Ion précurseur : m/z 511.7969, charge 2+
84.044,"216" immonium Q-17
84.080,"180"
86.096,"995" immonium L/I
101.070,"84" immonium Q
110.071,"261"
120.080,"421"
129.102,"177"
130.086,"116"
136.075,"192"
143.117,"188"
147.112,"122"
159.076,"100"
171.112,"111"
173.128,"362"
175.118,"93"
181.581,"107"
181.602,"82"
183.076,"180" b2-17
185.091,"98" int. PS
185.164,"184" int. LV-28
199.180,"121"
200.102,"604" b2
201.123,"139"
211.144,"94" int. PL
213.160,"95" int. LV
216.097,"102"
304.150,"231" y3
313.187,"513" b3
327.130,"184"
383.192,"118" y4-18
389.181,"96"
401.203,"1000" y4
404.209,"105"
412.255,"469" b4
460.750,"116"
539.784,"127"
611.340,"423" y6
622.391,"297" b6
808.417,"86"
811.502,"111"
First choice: AQLVPLPPST
Probability: 99%
Not ruled out: none
Mods: none
Calculated mass: 1021.5808 Da
Mass error: -1.5 ppm
Bonds covered: 5 of 9
Order not fixed by the main ion series: A1-Q2, P5-L6, P8-T10

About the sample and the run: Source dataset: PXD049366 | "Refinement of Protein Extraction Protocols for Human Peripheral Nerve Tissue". The sample was taken from Homo sapiens. Recorded for this sample: material: sural nerve tissue, fresh frozen; extract: RIPA buffer then 8 M urea, Bullet Blender; dose: 10000 µg tissue. Digestion was done with trypsin. Fragmentation by HCD; spectra measured on Orbitrap Eclipse.